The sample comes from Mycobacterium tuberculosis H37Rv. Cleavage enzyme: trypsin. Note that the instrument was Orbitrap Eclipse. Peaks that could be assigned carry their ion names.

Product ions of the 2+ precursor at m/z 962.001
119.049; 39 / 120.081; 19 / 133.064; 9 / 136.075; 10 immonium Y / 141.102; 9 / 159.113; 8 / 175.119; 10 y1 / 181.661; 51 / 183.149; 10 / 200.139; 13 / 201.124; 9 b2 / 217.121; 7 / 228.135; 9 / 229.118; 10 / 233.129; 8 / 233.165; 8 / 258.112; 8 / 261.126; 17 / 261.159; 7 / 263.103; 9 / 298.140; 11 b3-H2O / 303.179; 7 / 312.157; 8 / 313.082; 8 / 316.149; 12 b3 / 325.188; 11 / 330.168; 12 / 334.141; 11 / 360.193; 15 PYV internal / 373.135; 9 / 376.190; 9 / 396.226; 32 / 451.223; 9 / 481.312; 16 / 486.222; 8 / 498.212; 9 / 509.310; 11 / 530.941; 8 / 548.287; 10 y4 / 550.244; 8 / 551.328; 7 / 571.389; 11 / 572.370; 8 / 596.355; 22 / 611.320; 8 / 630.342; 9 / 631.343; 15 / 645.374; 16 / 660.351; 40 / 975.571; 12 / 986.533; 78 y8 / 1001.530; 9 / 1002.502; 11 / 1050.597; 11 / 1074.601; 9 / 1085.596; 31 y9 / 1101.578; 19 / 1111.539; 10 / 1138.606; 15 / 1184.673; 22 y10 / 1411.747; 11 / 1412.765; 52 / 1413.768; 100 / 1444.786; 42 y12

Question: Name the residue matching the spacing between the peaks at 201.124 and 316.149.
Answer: The two peaks differ by 115.025; this matches aspartate (D), residue mass 115.027.

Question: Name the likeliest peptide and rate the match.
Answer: LSDYPYVVPLIDLEMR [99%]